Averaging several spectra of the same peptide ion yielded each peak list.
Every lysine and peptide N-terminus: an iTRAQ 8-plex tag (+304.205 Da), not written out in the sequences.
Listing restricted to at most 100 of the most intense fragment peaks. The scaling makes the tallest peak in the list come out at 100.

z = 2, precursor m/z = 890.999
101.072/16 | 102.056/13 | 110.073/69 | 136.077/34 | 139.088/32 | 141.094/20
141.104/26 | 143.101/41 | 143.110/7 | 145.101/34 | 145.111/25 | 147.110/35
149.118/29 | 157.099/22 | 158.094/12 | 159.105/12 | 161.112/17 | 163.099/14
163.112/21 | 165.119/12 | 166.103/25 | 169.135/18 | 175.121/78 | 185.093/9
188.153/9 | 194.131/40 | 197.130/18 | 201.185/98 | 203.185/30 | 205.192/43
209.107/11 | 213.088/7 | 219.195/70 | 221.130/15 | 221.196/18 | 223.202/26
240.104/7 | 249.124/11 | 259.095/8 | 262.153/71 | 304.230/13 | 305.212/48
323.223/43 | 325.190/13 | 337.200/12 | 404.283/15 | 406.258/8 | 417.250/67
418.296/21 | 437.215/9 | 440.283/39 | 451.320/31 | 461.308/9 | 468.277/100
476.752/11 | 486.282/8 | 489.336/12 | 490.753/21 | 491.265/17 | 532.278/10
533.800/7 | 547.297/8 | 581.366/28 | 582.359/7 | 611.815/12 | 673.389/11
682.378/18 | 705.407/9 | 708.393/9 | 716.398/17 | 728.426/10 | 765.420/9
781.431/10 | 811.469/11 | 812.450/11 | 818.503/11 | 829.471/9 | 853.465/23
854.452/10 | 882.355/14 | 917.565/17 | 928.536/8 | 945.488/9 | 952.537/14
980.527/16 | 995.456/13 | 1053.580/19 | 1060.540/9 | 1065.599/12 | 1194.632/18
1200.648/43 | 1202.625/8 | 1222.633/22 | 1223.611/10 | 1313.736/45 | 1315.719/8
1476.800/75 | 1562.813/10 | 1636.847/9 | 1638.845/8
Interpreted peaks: y1 +R = 175.121; y3 +IE = 417.250; y4 +D = 532.278; y6 +AL = 716.398; y7 +H = 853.465; y8 +V = 952.537; y9 +T = 1053.580; y10 +F = 1200.648; y11 +I = 1313.736; b1 +Y = 468.277; b2 +I = 581.366; b3 +F = 728.426; b4 +T = 829.471; b5 +V = 928.536; b6 +H = 1065.599; y1-NH3 = 158.094; b4-H2O = 811.469; a1 = 440.283; internal HALD = 437.215; E immonium = 102.056; H immonium = 110.073; Y immonium = 136.077; intact tag = 305.212; b2 iso1 = 582.359
Possible sequences:
1. YIFTVHALDIER (confidence 0.99)
Chemical formula: C76[13C]7H129N20[15N]O22; Share of listed intensity explained: 32%; Cleavages seen: 9 of 11; Organism: Escherichia coli; Order not shown by the fragments: A7-L8, I10-E11

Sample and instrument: Organism(s): Escherichia coli. MS2 fragmentation method: HCD.